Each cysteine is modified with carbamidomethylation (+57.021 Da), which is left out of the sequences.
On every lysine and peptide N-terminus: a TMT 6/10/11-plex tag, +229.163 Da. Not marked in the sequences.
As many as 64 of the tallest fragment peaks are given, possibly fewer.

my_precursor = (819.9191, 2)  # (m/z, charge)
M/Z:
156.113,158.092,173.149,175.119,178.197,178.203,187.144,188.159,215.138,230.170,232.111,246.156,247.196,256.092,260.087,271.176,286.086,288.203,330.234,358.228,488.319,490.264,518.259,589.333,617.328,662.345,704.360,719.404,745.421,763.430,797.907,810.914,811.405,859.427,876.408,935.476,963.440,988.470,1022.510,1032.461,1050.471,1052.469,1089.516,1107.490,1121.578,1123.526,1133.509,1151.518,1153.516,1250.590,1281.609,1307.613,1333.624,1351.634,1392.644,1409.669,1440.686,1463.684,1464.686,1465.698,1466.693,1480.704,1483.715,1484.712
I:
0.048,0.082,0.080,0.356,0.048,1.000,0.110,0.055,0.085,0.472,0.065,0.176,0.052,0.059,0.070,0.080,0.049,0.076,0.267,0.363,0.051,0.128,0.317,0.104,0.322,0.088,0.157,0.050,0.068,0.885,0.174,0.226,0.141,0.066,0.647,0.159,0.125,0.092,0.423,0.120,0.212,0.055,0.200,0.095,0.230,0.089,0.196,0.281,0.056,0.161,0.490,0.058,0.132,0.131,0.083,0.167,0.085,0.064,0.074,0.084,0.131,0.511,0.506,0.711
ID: QCVSGDSSTVTLR
Chance of being right: 99%
Mods: only the fixed ones | Elemental formula: C63[13C]4H116N19[15N]O25S | Calculated monoisotopic mass: 1637.8246 Da | Error: -0.6 ppm | Intensity explained: 61% | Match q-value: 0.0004 | From protein: Probable cysteine--tRNA ligase, mitochondrial (Cars2, Q8BYM8) | Residues: 457-469 | Species: Mus musculus | Neutral mass: 1637.824 Da | Order not fixed by the main ion series: G5-D6
Fragment ions:
175.119: y1
288.203: y2
488.319: y4
763.430: y7
935.476: y9
1022.510: y10
1121.578: y11
1281.609: y12
358.228: b1
518.259: b2
617.328: b3
704.360: b4
876.408: b6
963.440: b7
1050.471: b8
1151.518: b9
1250.590: b10
1351.634: b11
158.092: y1-17
271.176: y2-17
745.421: y7-18
1032.461: b8-18
1133.509: b9-18
1333.624: b11-18
330.234: a1
490.264: a2
589.333: a3
1123.526: a9
810.914: precursor-18^2
811.405: precursor-17^2
187.144: int(TL-28)
215.138: int(TL)
260.087: int(SGD)
230.170: tag ion

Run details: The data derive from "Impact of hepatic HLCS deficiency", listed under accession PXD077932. The sample was prepared from Mus musculus. Recorded for this sample: run type: fraction series; material: liver; genotype: Hlcs floxed; time: 24 h fasted; tmt mix: eGFP-injected control and iCre-injected Hlcs liver knockout; fraction: 23. The proteins had been digested by trypsin. Fragmentation was carried out by HCD, with Orbitrap Fusion Lumos as the instrument.